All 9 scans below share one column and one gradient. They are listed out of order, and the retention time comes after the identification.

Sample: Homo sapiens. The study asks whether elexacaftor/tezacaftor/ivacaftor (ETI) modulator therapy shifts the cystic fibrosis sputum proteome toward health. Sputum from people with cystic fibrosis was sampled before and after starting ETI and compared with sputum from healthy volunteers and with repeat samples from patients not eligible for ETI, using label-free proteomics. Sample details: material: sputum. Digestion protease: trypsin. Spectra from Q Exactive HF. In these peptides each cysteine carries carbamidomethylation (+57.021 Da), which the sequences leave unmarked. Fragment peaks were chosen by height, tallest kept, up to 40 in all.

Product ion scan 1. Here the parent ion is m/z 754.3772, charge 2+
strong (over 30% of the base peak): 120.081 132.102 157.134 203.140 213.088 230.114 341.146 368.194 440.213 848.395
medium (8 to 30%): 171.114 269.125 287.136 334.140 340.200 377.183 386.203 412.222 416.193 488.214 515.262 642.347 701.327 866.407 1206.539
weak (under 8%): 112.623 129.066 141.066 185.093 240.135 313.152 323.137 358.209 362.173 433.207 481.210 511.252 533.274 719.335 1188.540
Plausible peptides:
1) GAGTVFDAFPDQVAI | near certain, 99%
Ion assignments:
y1	132.102
y2	203.140
y6	642.347
b2	129.066
b4	287.136
b5	386.203
b6	533.274
b8	719.335
b9	866.407
b12	1206.539
b4-H2O	269.125
b5-H2O	368.194
b6-H2O	515.262
b8-H2O	701.327
b9-H2O	848.395
b12-H2O	1188.540
a5	358.209
internal VA	171.114
internal PD-CO	185.093
internal PD	213.088
internal AGT	230.114
internal FDA	334.140
internal PDQ	341.146
internal VFD	362.173
internal VFDA	433.207
internal PDQV	440.213
internal FDAF	481.210
internal FPDQ	488.214
internal PDQVA	511.252
imm. F	120.081
tR = 34.5 min

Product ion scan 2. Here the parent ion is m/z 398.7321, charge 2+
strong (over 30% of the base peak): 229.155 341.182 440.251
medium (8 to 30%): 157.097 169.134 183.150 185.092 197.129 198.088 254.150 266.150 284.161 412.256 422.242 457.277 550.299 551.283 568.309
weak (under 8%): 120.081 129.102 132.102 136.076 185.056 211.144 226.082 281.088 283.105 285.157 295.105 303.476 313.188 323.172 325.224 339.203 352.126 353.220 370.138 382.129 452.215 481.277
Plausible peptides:
1) SPVGVQPI | near certain, 99%
Ion assignments:
y1	132.102
y2	229.155
b2	185.092
b3	284.161
b4	341.182
b5	440.251
b6	568.309
y2-H2O	211.144
y3-H2O	339.203
b3-H2O	266.150
b4-H2O	323.172
b5-H2O	422.242
b6-H2O	550.299
b6-NH3	551.283
a2	157.097
a4	313.188
a5	412.256
internal PV-CO	169.134
internal PV	197.129
internal PVG	254.150
internal GVQ	285.157
internal PVGV	353.220
internal PVGVQ	481.277
tR = 24.2 min

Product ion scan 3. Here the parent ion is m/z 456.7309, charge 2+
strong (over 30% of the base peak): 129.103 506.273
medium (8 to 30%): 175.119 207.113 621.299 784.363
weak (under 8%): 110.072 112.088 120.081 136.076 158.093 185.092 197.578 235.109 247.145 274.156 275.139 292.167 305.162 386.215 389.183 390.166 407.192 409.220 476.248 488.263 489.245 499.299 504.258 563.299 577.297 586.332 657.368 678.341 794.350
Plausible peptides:
1) KYDPSFR | near certain, 99%
Ion assignments:
y1	175.119
y3	409.220
y4	506.273
y5	621.299
y6	784.363
b2	292.167
b3	407.192
y1-NH3	158.093
y2-NH3	305.162
y4-H2O	488.263
y4-NH3	489.245
b2-H2O	274.156
b2-NH3	275.139
b3-H2O	389.183
b3-NH3	390.166
internal PS	185.092
internal SF-CO	207.113
internal SF	235.109
imm. R-NH3	112.088
imm. F	120.081
imm. Y	136.076
tR = 16.6 min

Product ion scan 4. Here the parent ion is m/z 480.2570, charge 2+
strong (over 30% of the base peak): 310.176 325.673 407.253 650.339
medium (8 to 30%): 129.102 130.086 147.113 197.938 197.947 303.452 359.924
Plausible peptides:
1) RLHQDYK | very likely, 95%
Ion assignments:
y1	147.113
y2	310.176
b3	407.253
b5	650.339
b5++	325.673
y1-H2O	129.102
y1-NH3	130.086
tR = 13.0 min

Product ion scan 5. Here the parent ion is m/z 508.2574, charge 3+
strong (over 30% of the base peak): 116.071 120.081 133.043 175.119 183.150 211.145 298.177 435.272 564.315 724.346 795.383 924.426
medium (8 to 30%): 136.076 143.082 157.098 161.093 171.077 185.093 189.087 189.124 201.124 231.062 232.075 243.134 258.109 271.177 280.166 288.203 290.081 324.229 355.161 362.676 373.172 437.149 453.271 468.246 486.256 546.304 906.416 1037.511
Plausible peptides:
1) STSPLLEACEFLR | near certain, 99%
Ion assignments:
y1	175.119
y2	288.203
y3	435.272
y4	564.315
y5	724.346
y5++	362.676
y6	795.383
y7	924.426
y8	1037.511
b2	189.087
b4	373.172
b5	486.256
y2-NH3	271.177
y4-H2O	546.304
y7-H2O	906.416
b2-H2O	171.077
b3-H2O	258.109
b4-H2O	355.161
b5-H2O	468.246
a2	161.093
internal SP-CO	157.098
internal PL-CO	183.150
internal SP	185.093
internal PL	211.145
internal AC	232.075
internal LE	243.134
internal SPL-H2O	280.166
internal CE	290.081
internal SPL	298.177
internal PLL	324.229
internal CEF	437.149
internal PLLE	453.271
imm. F	120.081
imm. C(cam)	133.043
tR = 29.2 min

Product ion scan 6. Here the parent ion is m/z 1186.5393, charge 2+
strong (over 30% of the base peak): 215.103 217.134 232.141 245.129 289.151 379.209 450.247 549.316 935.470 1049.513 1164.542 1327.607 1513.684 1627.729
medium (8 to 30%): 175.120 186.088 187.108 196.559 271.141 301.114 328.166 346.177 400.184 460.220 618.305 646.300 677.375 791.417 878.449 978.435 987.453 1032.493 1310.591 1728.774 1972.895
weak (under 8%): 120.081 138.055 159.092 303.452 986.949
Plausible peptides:
1) VDGQPFTNWYDNGSNQVAFGR | near certain, 99%
Ion assignments:
y1	175.120
y2	232.141
y3	379.209
y4	450.247
y5	549.316
y6	677.375
y7	791.417
y8	878.449
y9	935.470
y10	1049.513
y11	1164.542
y12	1327.607
y13	1513.684
y14	1627.729
y15	1728.774
y17	1972.895
y17++	986.949
b2	215.103
b4	400.184
y10-NH3	1032.493
y17-NH3++	978.435
a2	187.108
internal GQ	186.088
internal PF-CO	217.134
internal PF	245.129
internal DGQ	301.114
internal PFT-H2O	328.166
internal PFT	346.177
internal PFTN	460.220
internal PFTNW	646.300
imm. F	120.081
imm. W	159.092
tR = 28.6 min

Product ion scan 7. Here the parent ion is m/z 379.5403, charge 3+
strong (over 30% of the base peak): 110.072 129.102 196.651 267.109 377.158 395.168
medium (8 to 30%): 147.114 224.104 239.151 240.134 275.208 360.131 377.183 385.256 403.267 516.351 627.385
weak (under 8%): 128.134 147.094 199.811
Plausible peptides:
1) HEQPELQKK | near certain, 99%
Ion assignments:
y1	147.114
y2	275.208
y3	403.267
y4	516.351
b2	267.109
b3	395.168
y1-H2O	129.102
y3-H2O	385.256
y5-H2O	627.385
b3-H2O	377.158
imm. H	110.072
tR = 13.3 min

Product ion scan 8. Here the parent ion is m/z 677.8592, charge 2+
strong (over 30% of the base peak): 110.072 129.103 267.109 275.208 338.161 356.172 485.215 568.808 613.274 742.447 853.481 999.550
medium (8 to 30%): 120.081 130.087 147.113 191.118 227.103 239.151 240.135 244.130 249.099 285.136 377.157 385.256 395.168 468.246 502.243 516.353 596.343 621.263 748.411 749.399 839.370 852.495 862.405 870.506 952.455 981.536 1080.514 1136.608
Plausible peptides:
1) AFHEQPELQKK | near certain, 99%
Ion assignments:
y1	147.113
y2	275.208
y4	516.353
y6	742.447
y7	870.506
y8	999.550
y9	1136.608
y9++	568.808
b3	356.172
b4	485.215
b5	613.274
b7	839.370
b8	952.455
b9	1080.514
y1-H2O	129.103
y1-NH3	130.087
y3-H2O	385.256
y7-H2O	852.495
y7-NH3	853.481
y8-H2O	981.536
b3-H2O	338.161
a2	191.118
internal PE	227.103
internal HE-H2O	249.099
internal HE	267.109
internal FH	285.136
internal HEQ-H2O	377.157
internal HEQ	395.168
internal QPEL	468.246
internal PELQK	596.343
imm. H	110.072
imm. F	120.081
tR = 15.6 min

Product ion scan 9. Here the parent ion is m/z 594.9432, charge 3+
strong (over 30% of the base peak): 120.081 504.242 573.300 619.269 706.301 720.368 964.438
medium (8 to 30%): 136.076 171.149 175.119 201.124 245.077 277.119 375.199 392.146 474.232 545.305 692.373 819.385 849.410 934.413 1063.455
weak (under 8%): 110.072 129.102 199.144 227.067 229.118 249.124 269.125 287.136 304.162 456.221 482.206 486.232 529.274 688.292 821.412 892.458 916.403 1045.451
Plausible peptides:
1) RESTVFEDLSDEAER | near certain, 99%
Ion assignments:
y1	175.119
y2	304.162
y3	375.199
y4	504.242
y5	619.269
y6	706.301
y7	819.385
y8	934.413
y9	1063.455
b4	474.232
b5	573.300
b6	720.368
b7	849.410
b8	964.438
y2-NH3	287.136
y4-H2O	486.232
y6-H2O	688.292
y8-H2O	916.403
y9-H2O	1045.451
b2-NH3	269.125
b4-H2O	456.221
a5	545.305
a6	692.373
a7	821.412
internal TV	201.124
internal ED-H2O	227.067
internal DL	229.118
internal ED	245.077
internal FE-CO	249.124
internal FE	277.119
internal FED	392.146
imm. F	120.081
tR = 23.3 min